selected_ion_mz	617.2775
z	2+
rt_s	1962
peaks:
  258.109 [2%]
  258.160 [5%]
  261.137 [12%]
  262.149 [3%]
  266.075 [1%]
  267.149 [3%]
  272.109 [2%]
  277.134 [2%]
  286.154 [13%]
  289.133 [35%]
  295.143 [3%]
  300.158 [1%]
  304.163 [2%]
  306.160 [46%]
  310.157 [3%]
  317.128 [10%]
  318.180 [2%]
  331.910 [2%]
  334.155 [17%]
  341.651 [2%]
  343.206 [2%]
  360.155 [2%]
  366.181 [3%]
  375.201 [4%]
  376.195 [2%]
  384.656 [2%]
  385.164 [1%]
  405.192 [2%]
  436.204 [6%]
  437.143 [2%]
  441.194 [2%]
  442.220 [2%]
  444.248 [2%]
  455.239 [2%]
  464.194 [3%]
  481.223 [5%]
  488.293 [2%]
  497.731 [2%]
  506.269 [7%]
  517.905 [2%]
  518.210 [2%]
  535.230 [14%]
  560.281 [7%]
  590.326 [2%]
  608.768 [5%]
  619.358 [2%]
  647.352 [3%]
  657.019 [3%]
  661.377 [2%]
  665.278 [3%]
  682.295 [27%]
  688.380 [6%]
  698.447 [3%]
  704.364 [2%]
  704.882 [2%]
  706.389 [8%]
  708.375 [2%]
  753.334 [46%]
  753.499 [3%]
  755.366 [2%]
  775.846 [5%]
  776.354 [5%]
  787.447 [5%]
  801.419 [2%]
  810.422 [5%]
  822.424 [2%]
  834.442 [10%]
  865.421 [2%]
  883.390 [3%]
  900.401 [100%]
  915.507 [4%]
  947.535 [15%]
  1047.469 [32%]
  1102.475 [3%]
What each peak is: 267.149 [internal FF-CO], 295.143 [internal FF], 306.160 [a2+], 334.155 [b2+], 341.651 [y5++], 366.181 [internal FFA], 375.201 [y3+], 481.223 [b3+], 535.230 [y4+], 608.768 [precursor-NH3++], 682.295 [y5+], 753.334 [y6+], 900.401 [y7+], 1047.469 [y8+]
Call: WFFAFC[Carbamidomethyl]EAR (0.99)
Modifications: carbamidomethylation on C6 | Formula: C60H76N14O13S | Matched intensity: 55% | Cleavages seen: 6 of 8 | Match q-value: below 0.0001 | Neutral mass: 1232.540 Da | Order taken from the database: E7-R9

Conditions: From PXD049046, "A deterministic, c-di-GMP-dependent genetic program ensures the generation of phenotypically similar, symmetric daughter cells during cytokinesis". Sample from Myxococcus xanthus. Sample conditions: material: cells; treatment: biotin 100 µM and cephalexin 35 µg/ml; time: 4 h; medium: 1% CTT liquid medium; extract: streptavidin enrichment of biotinylated proteins, on-bead tryptic digest. The digest was prepared with trypsin. Setup: Orbitrap Exploris 480, HCD.